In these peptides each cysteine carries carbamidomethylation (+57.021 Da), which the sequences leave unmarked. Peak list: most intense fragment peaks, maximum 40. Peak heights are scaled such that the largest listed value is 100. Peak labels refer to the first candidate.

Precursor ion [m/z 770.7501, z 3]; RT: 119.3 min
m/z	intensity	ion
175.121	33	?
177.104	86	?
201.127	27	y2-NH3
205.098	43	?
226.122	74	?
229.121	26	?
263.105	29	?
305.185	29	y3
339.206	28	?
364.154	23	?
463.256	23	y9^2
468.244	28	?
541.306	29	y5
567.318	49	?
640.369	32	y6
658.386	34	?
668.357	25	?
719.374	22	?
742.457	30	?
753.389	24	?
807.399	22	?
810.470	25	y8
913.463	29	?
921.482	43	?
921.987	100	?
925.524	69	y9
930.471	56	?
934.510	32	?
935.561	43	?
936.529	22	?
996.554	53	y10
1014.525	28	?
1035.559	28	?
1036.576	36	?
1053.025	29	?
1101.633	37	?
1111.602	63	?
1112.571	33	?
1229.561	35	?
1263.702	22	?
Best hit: GVPQIEVTFDIDAN[Deamidated]GIVHVSAK
Probability: 0.80
Other candidates: -
Observed mass: 2309.228 Da

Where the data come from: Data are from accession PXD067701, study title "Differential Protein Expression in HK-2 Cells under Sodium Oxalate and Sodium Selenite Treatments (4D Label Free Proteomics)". Organism: Homo sapiens. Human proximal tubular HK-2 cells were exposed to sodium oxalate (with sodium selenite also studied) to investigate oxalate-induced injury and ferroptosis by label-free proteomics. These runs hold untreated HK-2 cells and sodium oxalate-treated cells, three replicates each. enzyme=trypsin. Spectra from Q Exactive, fragmentation method HCD.